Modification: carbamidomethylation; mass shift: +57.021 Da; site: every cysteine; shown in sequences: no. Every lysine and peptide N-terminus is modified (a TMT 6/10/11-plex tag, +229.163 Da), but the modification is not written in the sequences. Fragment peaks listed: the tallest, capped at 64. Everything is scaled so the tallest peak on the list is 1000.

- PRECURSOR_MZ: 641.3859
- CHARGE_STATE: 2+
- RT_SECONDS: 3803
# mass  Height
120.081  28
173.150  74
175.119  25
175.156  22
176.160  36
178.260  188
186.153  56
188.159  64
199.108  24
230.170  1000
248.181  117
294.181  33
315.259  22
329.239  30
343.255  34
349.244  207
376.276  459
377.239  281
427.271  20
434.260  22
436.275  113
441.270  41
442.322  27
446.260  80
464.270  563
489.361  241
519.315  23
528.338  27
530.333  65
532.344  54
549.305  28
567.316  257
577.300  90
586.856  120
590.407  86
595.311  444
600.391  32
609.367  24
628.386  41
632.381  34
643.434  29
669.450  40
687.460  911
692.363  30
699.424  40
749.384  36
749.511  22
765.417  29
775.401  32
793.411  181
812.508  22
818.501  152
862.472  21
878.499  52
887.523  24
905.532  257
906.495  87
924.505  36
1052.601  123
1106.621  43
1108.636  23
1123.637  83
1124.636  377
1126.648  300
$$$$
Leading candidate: FSMPTLK - near certain
Formula: C54[13C]8H102N10[15N]2O14S | Calculated monoisotopic mass: 1280.7568 Da | Precursor error: +0.3 ppm | Explained intensity: 71% | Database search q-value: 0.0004 | Order not fixed by the main ion series: none
Fragment ions: 376.276 y(1) | 489.361 y(2) | 590.407 y(3) | 687.460 y(4) | 818.501 y(5) | 905.532 y(6) | 377.239 b(1) | 464.270 b(2) | 595.311 b(3) | 692.363 b(4) | 793.411 b(5) | 906.495 b(6) | 669.450 y(4)-H2O | 887.523 y(6)-H2O | 446.260 b(2)-H2O | 577.300 b(3)-H2O | 775.401 b(5)-H2O | 349.244 a(1) | 436.275 a(2) | 567.316 a(3) | 765.417 a(5) | 878.499 a(6) | 632.381 p-H2O²⁺ | 199.108 int(PT) | 120.081 F immonium | 230.170 whole tag

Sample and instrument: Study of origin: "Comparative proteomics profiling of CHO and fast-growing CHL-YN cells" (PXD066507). Source organism: Cricetulus griseus. The study compares the proteomes of antibody-producing Chinese hamster lung (CHL-YN) cells, antibody-producing CHO-K1 cells and Chinese hamster lung tissue. The aim is to find which features of the fast-growing CHL-YN host come from the tissue and which are unique to the cell line. Biological triplicates of each group were TMT10plex-labelled, pooled and fractionated into 24 fractions, so each run holds all groups. Experimental condition: tmt channels: CHO-K1-IgG cells, CHL-YN-IgG cells, lung tissue (triplicates); fraction: 23. enzyme=trypsin. Instrument: Orbitrap Fusion Lumos; fragmentation: HCD.